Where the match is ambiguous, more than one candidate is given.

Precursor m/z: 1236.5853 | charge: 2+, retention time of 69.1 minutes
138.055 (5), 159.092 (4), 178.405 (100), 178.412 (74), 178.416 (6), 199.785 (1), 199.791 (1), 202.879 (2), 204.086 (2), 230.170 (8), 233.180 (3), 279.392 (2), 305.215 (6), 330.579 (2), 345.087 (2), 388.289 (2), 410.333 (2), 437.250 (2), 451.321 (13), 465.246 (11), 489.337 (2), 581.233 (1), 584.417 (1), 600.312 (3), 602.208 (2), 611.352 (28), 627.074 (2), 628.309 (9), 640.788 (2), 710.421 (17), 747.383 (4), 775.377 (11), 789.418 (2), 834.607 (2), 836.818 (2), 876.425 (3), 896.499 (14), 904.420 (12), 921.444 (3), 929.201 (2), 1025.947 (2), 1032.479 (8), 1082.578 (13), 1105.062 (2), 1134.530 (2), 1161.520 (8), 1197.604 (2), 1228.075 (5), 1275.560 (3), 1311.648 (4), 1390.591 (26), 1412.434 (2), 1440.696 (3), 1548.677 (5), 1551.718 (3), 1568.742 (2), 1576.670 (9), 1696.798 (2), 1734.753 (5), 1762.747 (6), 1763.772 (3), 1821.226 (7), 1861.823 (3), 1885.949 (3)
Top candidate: [TMTpro]-C[Carbamidomethyl]YFEQENDWWVC[Carbamidomethyl]K[TMTpro] - 0.99
Modified residues: a TMTpro tag on the N-terminus, carbamidomethylation on C1, carbamidomethylation on C12 and a TMTpro tag on K13
Mass error: +1.0 ppm
Bond coverage: 12 of 12
From protein: Actin-related protein 2/3 complex subunit 1B (ARPC1B, O15143)
Protein positions: 123-135
Stretches of unproven order: none
Matched peaks:
imm. W: 159.09
whole tag: 305.22
a1: 437.25
y1: 451.32
b1: 465.25
a2: 600.31
y2: 611.35
b2: 628.31
y3: 710.42
a3: 747.38
b3: 775.38
a4: 876.43
y4: 896.50
b4: 904.42
b5: 1032.48
y5: 1082.58
b6: 1161.52
y6: 1197.60
precursor-NH3++: 1228.08
b7: 1275.56
y7: 1311.65
b8: 1390.59
y8: 1440.70
a9: 1548.68
y9-NH3: 1551.72
y9: 1568.74
b9: 1576.67
a10: 1734.75
b10: 1762.75
b11: 1861.82

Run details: The sample material stems from Homo sapiens. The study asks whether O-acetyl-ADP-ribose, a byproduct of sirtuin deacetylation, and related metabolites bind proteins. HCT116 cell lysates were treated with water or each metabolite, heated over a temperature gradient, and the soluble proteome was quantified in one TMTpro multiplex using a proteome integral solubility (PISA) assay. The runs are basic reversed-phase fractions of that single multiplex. Enzyme: trypsin. Mass spectrometer: Orbitrap Fusion Lumos. Fragmentation method: HCD.